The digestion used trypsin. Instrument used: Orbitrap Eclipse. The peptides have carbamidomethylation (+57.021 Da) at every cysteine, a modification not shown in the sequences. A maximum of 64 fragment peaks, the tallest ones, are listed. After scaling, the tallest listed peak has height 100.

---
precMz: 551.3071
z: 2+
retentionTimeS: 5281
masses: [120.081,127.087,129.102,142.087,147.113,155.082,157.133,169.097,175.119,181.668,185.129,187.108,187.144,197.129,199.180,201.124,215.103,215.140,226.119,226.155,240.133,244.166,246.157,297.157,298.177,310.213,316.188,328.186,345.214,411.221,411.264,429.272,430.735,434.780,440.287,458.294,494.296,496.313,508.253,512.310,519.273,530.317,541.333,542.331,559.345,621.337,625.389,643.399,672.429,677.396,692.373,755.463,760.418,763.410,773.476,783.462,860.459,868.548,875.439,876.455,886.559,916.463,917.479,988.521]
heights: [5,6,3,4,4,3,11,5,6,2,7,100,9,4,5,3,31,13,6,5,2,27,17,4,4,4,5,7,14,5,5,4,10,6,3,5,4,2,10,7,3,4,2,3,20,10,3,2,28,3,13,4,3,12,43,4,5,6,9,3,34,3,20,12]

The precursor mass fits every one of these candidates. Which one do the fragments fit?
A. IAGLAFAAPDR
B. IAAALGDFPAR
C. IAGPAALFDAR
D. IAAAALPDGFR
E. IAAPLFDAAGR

Candidate C, IAGPAALFDAR.

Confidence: confident
Assigned peaks: 120.081 [imm(F)], 157.133 [a2], 175.119 [y1], 185.129 [b2], 226.119 [internal-AGP], 240.133 [internal-PAA], 246.157 [y2], 297.157 [internal-AGPA], 430.735 [y8 2+], 508.253 [y4], 621.337 [y5], 692.373 [y6], 763.410 [y7], 860.459 [y8], 917.479 [y9], 988.521 [y10]
Looks chimeric with: DVLTITLTPK (2+), giving 147.113 [y1], 215.103 [b2], 244.166 [y2], 328.186 [b3], 345.214 [y3], 458.294 [y4], 559.345 [y5], 672.429 [y6], 773.476 [y7], 886.559 [y8]